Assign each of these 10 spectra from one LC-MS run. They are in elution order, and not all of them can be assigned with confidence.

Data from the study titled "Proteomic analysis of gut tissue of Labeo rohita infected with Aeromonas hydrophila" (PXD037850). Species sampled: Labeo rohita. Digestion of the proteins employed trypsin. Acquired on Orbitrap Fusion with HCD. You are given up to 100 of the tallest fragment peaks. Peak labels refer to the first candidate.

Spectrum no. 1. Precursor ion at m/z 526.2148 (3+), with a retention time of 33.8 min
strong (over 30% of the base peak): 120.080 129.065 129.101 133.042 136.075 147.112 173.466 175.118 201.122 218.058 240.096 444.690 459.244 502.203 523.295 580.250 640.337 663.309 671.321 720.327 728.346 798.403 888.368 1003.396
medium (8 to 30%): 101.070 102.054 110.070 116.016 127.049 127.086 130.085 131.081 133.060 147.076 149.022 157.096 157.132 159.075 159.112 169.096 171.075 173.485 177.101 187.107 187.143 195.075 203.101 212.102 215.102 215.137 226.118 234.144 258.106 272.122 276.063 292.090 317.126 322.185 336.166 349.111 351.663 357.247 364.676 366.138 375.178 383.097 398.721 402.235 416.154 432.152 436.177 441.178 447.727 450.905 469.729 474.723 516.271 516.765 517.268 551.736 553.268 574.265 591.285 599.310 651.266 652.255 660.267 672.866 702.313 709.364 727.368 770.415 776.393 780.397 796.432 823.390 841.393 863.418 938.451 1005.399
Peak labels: 175.12 y1 | 322.19 y2 | 459.24 y3 | 574.27 y4 | 671.32 y5 | 336.17 y5(2+) | 728.35 y6 | 364.68 y6(2+) | 888.37 y7 | 444.69 y7(2+) | 1003.40 y8 | 502.20 y8(2+) | 551.74 y9(2+) | 580.25 y10(2+) | 660.27 y11(2+) | 258.11 b2 | 436.18 y7-17(2+) | 651.27 y11-18(2+) | 240.10 b2-18 | 102.05 a1 | 272.12 GVD internal | 317.13 C[+57.0215]GV internal | 432.15 C[+57.0215]GVD internal | 101.07 immonium Q | 110.07 immonium H | 120.08 immonium F | 133.04 immonium C(cam)
Peptide candidates:
1. EQC[+57.0215]GVDC[+57.0215]GPDHFR 99%
Protein match: Kunitz-type protease inhibitor 1 (H4Q32_010676, A0ABQ8LUV4)
Order not shown by the fragments: E1-Q2

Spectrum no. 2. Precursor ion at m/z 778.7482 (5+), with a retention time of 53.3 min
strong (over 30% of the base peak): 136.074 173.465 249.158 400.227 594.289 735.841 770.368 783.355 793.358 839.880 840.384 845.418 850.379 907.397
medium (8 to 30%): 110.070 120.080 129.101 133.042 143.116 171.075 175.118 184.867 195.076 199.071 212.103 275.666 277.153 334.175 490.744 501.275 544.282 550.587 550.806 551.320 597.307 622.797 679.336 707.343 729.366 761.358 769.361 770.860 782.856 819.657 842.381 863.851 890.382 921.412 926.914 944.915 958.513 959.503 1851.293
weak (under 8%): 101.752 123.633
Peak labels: 175.12 y1 | 400.23 y4 | 501.28 y5 | 845.42 y8 | 958.51 y9 | 707.34 y13(2+) | 735.84 y14(2+) | 793.36 y15(2+) | 850.38 y16(2+) | 277.15 b2 | 334.18 b3 | 782.86 b15(2+) | 839.88 b16(2+) | 921.41 b17(2+) | 249.16 a2 | 110.07 immonium H | 133.04 immonium C(cam) | 136.07 immonium Y | 783.36 b15(2+) 13C | 840.38 b16(2+) 13C
Peptide candidates:
1. LYGIATAHAHC[+57.0215]PSGQNYC[+57.0215]STNN[+0.9840]GGC[+57.0215]THLC[+57.0215]LATPAGR at M+1 90%
Order not shown by the fragments: L1-Y2, I4-Q15, C18-T20, G24-H27, C29-A31, P33-G35

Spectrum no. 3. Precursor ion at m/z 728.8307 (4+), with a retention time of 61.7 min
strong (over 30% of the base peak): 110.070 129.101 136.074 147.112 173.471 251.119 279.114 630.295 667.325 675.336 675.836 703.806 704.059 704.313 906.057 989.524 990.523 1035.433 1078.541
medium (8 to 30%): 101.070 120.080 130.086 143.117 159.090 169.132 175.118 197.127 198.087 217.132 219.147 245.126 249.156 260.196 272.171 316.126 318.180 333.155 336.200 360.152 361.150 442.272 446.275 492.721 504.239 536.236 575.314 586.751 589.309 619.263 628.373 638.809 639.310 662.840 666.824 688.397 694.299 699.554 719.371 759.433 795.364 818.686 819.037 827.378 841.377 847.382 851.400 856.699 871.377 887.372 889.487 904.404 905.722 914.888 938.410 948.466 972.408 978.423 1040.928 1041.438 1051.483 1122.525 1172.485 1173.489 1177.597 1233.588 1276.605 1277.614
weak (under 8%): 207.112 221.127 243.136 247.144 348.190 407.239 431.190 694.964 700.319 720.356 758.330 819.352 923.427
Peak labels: 147.11 y1 | 504.24 y5 | 619.26 y6 | 847.38 y8 | 978.42 y9 | 1035.43 y10 | 1172.49 y11 | 586.75 y11(2+) | 871.38 y17(2+) | 914.89 y18(2+) | 972.41 y19(2+) | 1040.93 y20(2+) | 694.30 y20(3+) | 856.70 y25(3+) | 905.72 y26(3+) | 703.81 y27(4+) | 197.13 b2 | 129.10 y1-18 | 130.09 y1-17 | 700.32 b7-18 | 169.13 a2 | 360.15 PFD internal | 431.19 PFDA internal | 101.07 immonium Q | 110.07 immonium H | 120.08 immonium F | 704.06 y27(4+) 13C | 704.31 y27(4+) 13C2 | 906.06 y26(3+) 13C | 1041.44 y20(2+) 13C | 1173.49 y11 13C
Peptide candidates:
1. VPFDASTLHDSPAMAAQHGMIDDGNGEK at M+1 90%
Order not shown by the fragments: D4-L8, P12-Q17, I21-D22, G24-E27

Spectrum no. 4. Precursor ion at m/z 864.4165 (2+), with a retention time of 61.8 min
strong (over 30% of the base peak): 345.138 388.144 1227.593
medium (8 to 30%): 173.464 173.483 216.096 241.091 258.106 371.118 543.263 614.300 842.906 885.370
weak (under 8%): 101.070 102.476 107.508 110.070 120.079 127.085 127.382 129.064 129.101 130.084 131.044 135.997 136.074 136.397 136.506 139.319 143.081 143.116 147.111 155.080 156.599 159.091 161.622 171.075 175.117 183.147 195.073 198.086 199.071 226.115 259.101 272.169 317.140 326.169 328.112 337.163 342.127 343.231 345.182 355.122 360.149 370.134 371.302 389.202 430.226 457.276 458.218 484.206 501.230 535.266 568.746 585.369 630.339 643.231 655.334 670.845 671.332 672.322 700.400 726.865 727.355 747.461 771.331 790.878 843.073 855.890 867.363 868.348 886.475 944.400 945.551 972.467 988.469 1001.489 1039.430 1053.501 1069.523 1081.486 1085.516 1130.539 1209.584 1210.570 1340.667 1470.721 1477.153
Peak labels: 147.11 y1 | 343.23 y3 | 457.28 y4 | 585.37 y5 | 700.40 y6 | 886.48 y7 | 1001.49 y8 | 1130.54 y9 | 1227.59 y10 | 614.30 y10(2+) | 1340.67 y11 | 670.85 y11(2+) | 131.04 b1 | 259.10 b2 | 388.14 b3 | 501.23 b4 | 129.10 y1-18 | 130.08 y1-17 | 1209.58 y10-18 | 1210.57 y10-17 | 790.88 y13-17(2+) | 241.09 b2-18 | 370.13 b3-18 | 371.12 b3-17 | 484.21 b4-17 | 360.15 a3 | 855.89 prec-17(2+) | 258.11 QE internal | 342.13 PED internal | 643.23 PEDWD internal | 771.33 PEDWDK internal | 101.07 immonium Q | 159.09 immonium W
Peptide candidates:
1. [+43.0058]-SQEIPEDWDKNPVK 90%
Protein match: Protein disulfide-isomerase (H4Q32_005533, A0ABQ8N100)
Order not shown by the fragments: P12-V13

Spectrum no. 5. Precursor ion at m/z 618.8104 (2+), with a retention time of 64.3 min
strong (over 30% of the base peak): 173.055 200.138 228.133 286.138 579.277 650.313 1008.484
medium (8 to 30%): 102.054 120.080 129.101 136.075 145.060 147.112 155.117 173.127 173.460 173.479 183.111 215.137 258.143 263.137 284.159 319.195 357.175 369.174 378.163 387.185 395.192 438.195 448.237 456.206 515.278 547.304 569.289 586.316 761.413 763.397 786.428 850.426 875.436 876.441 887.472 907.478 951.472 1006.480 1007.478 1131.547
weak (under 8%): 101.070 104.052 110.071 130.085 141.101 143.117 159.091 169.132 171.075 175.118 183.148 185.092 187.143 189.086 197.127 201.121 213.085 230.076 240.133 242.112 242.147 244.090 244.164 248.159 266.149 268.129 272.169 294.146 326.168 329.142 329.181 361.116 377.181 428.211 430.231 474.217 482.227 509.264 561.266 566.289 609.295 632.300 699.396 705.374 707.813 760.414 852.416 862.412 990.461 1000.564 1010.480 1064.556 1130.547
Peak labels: 147.11 y1 | 294.15 y2 | 395.19 y3 | 482.23 y4 | 579.28 y5 | 650.31 y6 | 763.40 y7 | 850.43 y8 | 951.47 y9 | 1064.56 y10 | 173.06 b1 | 286.14 b2 | 387.19 b3 | 474.22 b4 | 129.10 y1-18 | 130.09 y1-17 | 377.18 y3-18 | 378.16 y3-17 | 515.28 y5-64 | 561.27 y5-18 | 586.32 y6-64 | 632.30 y6-18 | 699.40 y7-64 | 786.43 y8-64 | 887.47 y9-64 | 1000.56 y10-64 | 268.13 b2-18 | 369.17 b3-18 | 456.21 b4-18 | 569.29 b5-18 | 145.06 a1 | 258.14 a2 | 357.18 APST internal | 102.05 immonium E | 104.05 immonium M
Peptide candidates:
1. [+43.0058]-EITSLAPSTM[+15.9949]K 90%
Order not shown by the fragments: none

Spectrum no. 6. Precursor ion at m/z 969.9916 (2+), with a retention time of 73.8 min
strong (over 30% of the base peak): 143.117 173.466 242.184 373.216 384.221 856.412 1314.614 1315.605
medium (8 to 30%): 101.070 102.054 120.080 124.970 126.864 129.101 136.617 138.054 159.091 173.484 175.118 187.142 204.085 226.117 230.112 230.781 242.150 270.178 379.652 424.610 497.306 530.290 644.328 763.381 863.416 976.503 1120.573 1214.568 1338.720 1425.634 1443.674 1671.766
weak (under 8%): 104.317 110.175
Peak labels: 175.12 y1 | 373.22 y3 | 644.33 y6 | 856.41 y8 | 1314.61 y12 | 270.18 b2 | 384.22 b3 | 497.31 b4 | 1425.63 y13-17 | 143.12 a1 | 242.18 a2 | 230.11 QT internal | 242.15 IQ internal | 101.07 immonium Q | 102.05 immonium E
Peptide candidates:
1. [+57.0215]-LVNIQTEDLPDGVDPTR 75%

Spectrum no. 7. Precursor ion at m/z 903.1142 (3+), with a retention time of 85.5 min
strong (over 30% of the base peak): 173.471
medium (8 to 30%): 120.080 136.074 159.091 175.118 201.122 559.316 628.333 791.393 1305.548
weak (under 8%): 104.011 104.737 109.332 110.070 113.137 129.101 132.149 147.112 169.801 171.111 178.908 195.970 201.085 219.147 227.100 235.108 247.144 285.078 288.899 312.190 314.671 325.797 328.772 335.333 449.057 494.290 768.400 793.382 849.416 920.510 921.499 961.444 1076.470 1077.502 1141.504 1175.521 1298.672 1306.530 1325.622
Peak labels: 175.12 y1 | 559.32 y5 | 961.44 y9 | 1076.47 y10 | 1305.55 y12 | 312.19 b3 | 920.51 b9 | 171.11 a2 | 110.07 immonium H | 159.09 immonium W
Peptide candidates:
1. TPLSSALHLPVWVDNDGNC[+57.0215]AALAER at M+1 75%
2. TPLSSALHLPVWVDN[+0.9840]DGNC[+57.0215]AALAER 15%
Protein match: Bifunctional UDP-N-acetylglucosamine 2-epimerase/N-acetylmannosamine kinase (ROHU_026138, A0A498MC65)

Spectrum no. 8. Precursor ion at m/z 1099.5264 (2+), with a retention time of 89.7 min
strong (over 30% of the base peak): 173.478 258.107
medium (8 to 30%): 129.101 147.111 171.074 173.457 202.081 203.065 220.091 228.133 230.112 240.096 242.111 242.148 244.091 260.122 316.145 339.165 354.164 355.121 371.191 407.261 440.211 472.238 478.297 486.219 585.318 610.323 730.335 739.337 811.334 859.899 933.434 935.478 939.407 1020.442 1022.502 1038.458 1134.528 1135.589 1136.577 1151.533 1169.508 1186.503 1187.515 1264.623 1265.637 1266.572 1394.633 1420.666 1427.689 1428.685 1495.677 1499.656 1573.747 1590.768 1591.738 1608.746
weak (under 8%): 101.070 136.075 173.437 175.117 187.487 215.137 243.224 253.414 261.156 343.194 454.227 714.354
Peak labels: 147.11 y1 | 407.26 y3 | 478.30 y4 | 935.48 y8 | 1022.50 y9 | 1135.59 y10 | 1264.62 y11 | 1427.69 y12 | 714.35 y12(2+) | 1590.77 y13 | 260.12 b3 | 129.10 y1-18 | 1573.75 y13-17 | 171.07 b2-18 | 242.11 b3-18 | 136.08 immonium Y | 1428.69 y12 13C
Peptide candidates:
1. STAISM[+15.9949]YYELSDNDLAFIK at M+1 99%
Order not shown by the fragments: S1-A3, I4-M6, D12-L15, F17-I18

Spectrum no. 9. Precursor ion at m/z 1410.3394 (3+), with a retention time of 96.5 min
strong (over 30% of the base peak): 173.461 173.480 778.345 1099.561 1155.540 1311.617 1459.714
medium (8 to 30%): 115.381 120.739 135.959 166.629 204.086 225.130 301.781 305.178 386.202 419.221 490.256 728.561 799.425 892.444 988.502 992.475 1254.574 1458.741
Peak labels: 305.18 y3 | 419.22 y4 | 490.26 y5 | 778.35 y7 | 992.48 y9 | 1155.54 y10 | 1311.62 y12 | 386.20 b4 | 799.43 b8 | 1099.56 b11 | 1458.74 b14
Peptide candidates:
1. LSQGISNVTAQPFDASAFNANYTDSGLFGVYTIC[+57.0215]QANSAK at M+1 85%
Order not shown by the fragments: L1-G4, I5-V8, T9-Q11, P12-D14, A15-F28, G29-V30, T32-I33, C34-Q35, S38-K40

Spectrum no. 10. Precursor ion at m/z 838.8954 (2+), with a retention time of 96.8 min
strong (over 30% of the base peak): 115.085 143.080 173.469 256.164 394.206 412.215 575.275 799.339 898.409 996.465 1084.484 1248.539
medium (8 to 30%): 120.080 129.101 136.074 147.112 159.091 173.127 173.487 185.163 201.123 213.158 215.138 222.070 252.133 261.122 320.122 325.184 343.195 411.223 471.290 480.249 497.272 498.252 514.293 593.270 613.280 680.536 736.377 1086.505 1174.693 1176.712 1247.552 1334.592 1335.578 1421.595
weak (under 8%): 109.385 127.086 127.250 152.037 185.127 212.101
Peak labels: 147.11 y1 | 411.22 y3 | 498.25 y4 | 613.28 y5 | 799.34 y7 | 898.41 y8 | 1084.48 y9 | 1247.55 y10 | 1334.59 y11 | 1421.60 y12 | 143.08 b1 | 256.16 b2 | 343.20 b3 | 129.10 y1-18 | 480.25 y4-18 | 325.18 b3-18 | 412.22 b4-18 | 575.28 b5-18 | 1248.54 b11-18 | 115.09 a1 | 173.13 LS-28 internal | 201.12 LS internal | 136.07 immonium Y | 159.09 immonium W
Peptide candidates:
1. [+43.0058]-VLSSYWVGEDSTYK 90%
Protein match: 60S ribosomal protein L15 (H4Q32_005685, A0ABQ8LP69)
Order not shown by the fragments: G8-E9, T12-Y13